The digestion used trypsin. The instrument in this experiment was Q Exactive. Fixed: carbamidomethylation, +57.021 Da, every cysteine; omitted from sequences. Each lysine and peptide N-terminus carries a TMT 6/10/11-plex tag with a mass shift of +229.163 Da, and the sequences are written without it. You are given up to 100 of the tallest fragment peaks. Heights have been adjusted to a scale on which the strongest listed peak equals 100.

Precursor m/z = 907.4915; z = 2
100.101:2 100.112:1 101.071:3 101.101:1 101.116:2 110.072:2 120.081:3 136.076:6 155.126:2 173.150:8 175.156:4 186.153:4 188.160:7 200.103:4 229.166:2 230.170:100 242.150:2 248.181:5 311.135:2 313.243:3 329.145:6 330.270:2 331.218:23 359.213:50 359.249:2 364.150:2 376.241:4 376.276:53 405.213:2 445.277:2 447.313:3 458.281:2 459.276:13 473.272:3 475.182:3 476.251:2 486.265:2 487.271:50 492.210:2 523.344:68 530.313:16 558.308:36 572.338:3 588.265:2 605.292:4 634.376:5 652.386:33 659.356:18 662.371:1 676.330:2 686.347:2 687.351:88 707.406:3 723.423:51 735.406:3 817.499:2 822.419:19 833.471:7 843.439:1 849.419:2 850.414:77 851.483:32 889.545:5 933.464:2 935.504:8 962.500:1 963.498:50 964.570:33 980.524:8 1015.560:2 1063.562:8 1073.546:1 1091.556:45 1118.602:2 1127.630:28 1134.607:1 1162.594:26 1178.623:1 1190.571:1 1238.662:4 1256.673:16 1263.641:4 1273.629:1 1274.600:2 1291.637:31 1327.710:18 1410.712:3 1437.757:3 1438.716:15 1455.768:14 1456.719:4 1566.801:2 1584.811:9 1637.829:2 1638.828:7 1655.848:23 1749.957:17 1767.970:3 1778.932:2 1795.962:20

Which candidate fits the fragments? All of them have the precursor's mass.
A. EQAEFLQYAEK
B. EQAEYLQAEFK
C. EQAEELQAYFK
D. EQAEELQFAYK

Answer B: EQAEYLQAEFK. Count the b and y ions that match: 10 for A, 20 for B, 12 for C and 10 for D.

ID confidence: high
Ion assignments:
Imm-Q 101.071
Imm-F 120.081
Imm-Y 136.076
internal QA 200.103
whole tag 230.170
internal LQ 242.150
internal QAE-H2O 311.135
internal QAE 329.145
a1 331.218
b1 359.213
y1-NH3 359.249
internal AEY 364.150
y1 376.276
internal YLQ 405.213
a2 459.276
internal YLQA 476.251
b2 487.271
internal QAEY 492.210
y2 523.344
a3 530.313
b3 558.308
y3-H2O 634.376
y3 652.386
a4 659.356
b4 687.351
y4 723.423
a5 822.419
y5-H2O 833.471
b5 850.414
y5 851.483
a6 935.504
b6 963.498
y6 964.570
a7 1063.562
b7-H2O 1073.546
b7 1091.556
y7 1127.630
a8 1134.607
b8 1162.594
y8-H2O 1238.662
y8 1256.673
a9 1263.641
b9-H2O 1273.629
b9-NH3 1274.600
b9 1291.637
y9 1327.710
a10 1410.712
y10-H2O 1437.757
b10 1438.716
y10 1455.768